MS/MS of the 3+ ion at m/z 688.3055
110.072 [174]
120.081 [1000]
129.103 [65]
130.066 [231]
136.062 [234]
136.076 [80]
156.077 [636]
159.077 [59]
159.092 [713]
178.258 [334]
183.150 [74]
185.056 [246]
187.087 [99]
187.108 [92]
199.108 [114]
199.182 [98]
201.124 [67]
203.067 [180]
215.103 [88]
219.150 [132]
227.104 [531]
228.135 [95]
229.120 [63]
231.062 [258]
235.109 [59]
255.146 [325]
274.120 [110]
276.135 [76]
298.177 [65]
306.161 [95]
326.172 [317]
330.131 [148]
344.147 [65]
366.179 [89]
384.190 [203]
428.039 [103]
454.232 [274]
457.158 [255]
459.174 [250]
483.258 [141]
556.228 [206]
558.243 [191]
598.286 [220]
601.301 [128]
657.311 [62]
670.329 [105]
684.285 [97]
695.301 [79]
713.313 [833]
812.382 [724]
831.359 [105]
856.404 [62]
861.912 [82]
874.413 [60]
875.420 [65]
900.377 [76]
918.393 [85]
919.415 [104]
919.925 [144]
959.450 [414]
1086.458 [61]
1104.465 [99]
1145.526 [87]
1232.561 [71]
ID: DDPEVQFSWFVDDVEVH
Probability: 0.99
Lower-ranked matches: none
Modified residues: none
Elemental formula: C94H127N21O32
Theoretical neutral mass: 2061.8956 Da
Error: -0.5 ppm
Bond coverage: 14 of 16
Annotated peaks: Imm-F = 120.081, y_6+ = 713.313, y_7+ = 812.382, Imm-W = 159.092, y_1+ = 156.077, internal PE = 227.104, y_8+ = 959.450, y_2+ = 255.146, internal PEV = 326.172, internal PEVQ = 454.232, b_2+ = 231.062, b_4+ = 457.158, internal DDVE = 459.174, y_5+ = 598.286, b_5+ = 556.228, y_3+ = 384.190, a_2+ = 203.067, Imm-H = 110.072, internal VDD = 330.131, y_4+ = 483.258, internal PEVQF = 601.301, internal PE-CO = 199.108, internal SW = 274.120, b_7+ = 831.359, b_9+ = 1104.465, b_6+ = 684.285, internal VQ = 228.135, internal VD-CO = 187.108, y_3-H2O+ = 366.179, internal VD = 215.103, y_9+ = 1145.526, b_8+ = 918.393, y_6-H2O+ = 695.301, b_8-H2O+ = 900.377, internal QF = 276.135, y_10+ = 1232.561, internal EV-CO = 201.124, internal DVE = 344.147, internal EV = 229.120, b_9-H2O+ = 1086.458, internal FS = 235.109

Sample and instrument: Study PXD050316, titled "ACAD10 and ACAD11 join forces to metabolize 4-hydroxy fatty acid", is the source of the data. The origin of the sample is Homo sapiens. The sample: material: cell lysate affinity pull-down; extract: anti-HA pull-down. Protease used: trypsin. Acquisition: HCD on Orbitrap Fusion Lumos.